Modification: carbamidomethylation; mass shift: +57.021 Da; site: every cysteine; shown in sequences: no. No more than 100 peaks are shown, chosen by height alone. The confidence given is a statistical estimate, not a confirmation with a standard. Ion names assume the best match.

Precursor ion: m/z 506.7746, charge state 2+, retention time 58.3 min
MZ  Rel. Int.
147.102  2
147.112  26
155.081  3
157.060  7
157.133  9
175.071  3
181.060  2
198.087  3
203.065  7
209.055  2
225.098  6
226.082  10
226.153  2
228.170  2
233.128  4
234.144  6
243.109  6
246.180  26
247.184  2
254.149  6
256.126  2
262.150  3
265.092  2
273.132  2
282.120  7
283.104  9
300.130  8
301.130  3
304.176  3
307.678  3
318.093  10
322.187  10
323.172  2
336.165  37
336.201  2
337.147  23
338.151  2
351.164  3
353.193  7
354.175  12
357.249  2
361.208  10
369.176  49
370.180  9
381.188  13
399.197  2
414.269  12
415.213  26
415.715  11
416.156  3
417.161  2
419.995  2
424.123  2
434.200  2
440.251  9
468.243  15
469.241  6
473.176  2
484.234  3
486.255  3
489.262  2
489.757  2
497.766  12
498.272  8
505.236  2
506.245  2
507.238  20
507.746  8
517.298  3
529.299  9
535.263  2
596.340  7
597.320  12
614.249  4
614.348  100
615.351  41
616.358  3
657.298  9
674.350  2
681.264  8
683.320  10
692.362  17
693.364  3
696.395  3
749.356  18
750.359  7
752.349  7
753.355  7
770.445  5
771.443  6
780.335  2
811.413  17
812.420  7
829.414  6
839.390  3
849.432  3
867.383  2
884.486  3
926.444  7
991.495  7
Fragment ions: 147.112 (y1 +K); 246.180 (y2 +V); 361.208 (y3 +D); 517.298 (y5 +GV); 614.348 (y6 +P); 307.678 (y6++); 770.445 (y8 +GV); 884.486 (y9 +N); 243.109 (b2 +QN); 300.130 (b3 +G); 399.197 (b4 +V); 228.170 (y2-H2O); 596.340 (y6-H2O); 597.320 (y6-NH3); 696.395 (y7-NH3); 225.098 (b2-H2O); 226.082 (b2-NH3); 282.120 (b3-H2O); 283.104 (b3-NH3); 381.188 (b4-H2O); 535.263 (b6-H2O); 749.356 (b8-H2O); 497.766 (parent-H2O++); 254.149 (GVP internal); 369.176 (PGVD internal); 468.243 (PGVDV internal); 247.184 (y2 13C); 370.180 (PGVD internal 13C); 498.272 (parent-H2O++ 13C); 615.351 (y6 13C); 616.358 (y6 13C2); 750.359 (b8-H2O 13C)
Potential peptides:
- QNGVPGVDVK | 0.99
Chemical formula: C43H73N13O15
Theoretical neutral mass: 1011.5349 Da
Share of listed intensity explained: 50%
Cleavages seen: 8 of 9
Order not shown by the fragments: G6-V7

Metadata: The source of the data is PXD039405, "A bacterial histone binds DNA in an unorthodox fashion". Recorded for this sample: organism: Bdellovibrio bacteriovorus; material: cells; extract: whole cell extract; method: Q Exactive, HCD, 120 min gradient. Proteolytic enzyme: trypsin. The data were collected using HCD fragmentation.